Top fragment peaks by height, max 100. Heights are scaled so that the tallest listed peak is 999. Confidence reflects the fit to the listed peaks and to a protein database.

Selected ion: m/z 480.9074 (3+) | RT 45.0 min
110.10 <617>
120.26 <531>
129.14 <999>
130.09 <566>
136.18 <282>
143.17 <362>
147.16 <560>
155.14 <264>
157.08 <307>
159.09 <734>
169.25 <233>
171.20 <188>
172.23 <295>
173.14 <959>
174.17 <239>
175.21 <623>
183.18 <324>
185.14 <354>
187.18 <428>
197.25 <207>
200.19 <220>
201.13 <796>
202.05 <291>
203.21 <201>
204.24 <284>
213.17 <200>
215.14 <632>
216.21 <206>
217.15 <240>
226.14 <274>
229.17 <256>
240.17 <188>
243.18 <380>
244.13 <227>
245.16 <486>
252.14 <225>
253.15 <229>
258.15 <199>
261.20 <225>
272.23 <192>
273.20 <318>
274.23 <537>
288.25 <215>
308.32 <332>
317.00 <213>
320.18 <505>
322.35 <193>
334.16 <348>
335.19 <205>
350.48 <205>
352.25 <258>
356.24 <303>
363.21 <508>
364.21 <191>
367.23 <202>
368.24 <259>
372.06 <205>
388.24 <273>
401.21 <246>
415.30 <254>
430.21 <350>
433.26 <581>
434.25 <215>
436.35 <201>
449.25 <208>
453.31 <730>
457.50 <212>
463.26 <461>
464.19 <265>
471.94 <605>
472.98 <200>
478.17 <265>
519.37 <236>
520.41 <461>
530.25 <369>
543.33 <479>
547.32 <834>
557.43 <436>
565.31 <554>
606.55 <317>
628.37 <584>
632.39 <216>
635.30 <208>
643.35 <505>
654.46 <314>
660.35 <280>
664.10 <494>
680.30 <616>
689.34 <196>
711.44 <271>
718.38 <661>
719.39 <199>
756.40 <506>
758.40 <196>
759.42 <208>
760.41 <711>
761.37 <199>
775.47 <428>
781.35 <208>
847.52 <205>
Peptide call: (+26)-VGHLNLTDSDTSR (0.85)
Modified residues: an acetaldehyde adduct on the N-terminus | Monoisotopic mass: 1439.7005 Da | Mass error: -0.1 ppm | Cleavages seen: 10 of 12 | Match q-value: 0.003 | Residues the ladder does not order: V1-G2, T11-S12
Peak identities:
m/z 110.10: imm. H
m/z 155.14: a2
m/z 157.08: y1-H2O
m/z 175.21: y1
m/z 183.18: b2
m/z 217.15: b4++
m/z 274.23: b5++
m/z 320.18: b3
m/z 363.21: y3
m/z 415.30: b4-H2O
m/z 433.26: b4
m/z 434.25: b4 13C
m/z 478.17: y4
m/z 547.32: b5
m/z 565.31: y5
m/z 660.35: b6
m/z 680.30: y6
m/z 781.35: y7

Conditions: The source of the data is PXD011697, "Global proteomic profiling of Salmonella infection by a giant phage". The sample was taken from Salmonella phage SPN3US. Proteolytic enzyme: trypsin. Instrument | Orbitrap Fusion Lumos. Fragment masses are of low resolution, good to about 0.5 m/z.